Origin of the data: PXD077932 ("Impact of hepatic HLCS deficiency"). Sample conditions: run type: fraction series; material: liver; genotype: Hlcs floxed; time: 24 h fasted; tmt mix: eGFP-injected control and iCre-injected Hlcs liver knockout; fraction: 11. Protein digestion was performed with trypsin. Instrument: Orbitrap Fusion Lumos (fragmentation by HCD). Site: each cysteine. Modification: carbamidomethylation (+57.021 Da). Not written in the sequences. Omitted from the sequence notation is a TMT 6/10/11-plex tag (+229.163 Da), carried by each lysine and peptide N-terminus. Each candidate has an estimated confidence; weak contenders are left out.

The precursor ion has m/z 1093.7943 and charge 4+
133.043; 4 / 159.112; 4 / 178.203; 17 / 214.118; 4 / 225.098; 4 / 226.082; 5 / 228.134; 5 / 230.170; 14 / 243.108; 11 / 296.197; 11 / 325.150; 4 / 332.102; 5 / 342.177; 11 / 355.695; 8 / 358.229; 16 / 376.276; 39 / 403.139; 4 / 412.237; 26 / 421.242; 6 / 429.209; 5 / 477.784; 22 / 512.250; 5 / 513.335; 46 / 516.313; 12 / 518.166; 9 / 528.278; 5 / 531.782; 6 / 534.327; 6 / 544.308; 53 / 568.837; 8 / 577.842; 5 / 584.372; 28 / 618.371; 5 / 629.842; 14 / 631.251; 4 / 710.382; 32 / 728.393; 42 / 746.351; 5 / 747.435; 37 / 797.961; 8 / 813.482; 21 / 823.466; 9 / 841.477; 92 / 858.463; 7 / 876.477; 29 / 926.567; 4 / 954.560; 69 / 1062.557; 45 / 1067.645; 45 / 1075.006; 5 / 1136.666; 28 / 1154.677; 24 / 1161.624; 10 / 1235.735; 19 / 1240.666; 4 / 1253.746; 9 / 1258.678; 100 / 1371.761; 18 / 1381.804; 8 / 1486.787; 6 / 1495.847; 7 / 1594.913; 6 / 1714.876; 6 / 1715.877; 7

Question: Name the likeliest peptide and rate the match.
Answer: GAWPSILLSVQNVIDCGNAGSCEGGNDLPVWEYAHK
Match probability: 99%

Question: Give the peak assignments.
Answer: imm(C(cam)) (133.043) | internal NV (214.118) | internal VQ (228.134) | whole tag (230.170) | internal QN (243.108) | internal CGN (332.102) | internal VQN (342.177) | b2 (358.229) | y1 (376.276) | internal CGNA (403.139) | internal SVQN (429.209) | internal PVWE (512.250) | y2 (513.335) | a3 (516.313) | y6²⁺ (531.782) | b3 (544.308) | y3 (584.372) | y8²⁺ (629.842) | b5-H2O (710.382) | b5 (728.393) | internal PVWEYA (746.351) | y4 (747.435) | a6 (813.482) | b6-H2O (823.466) | b6 (841.477) | y5-H2O (858.463) | y5 (876.477) | a7 (926.567) | b7 (954.560) | y6 (1062.557) | b8 (1067.645) | b9-H2O (1136.666) | b9 (1154.677) | y7 (1161.624) | b10-H2O (1235.735) | y8-H2O (1240.666) | b10 (1253.746) | y8 (1258.678) | y9 (1371.761) | b11 (1381.804) | y10 (1486.787) | b12 (1495.847) | b13 (1594.913) | y13 (1714.876) | y13 M+1 (1715.877)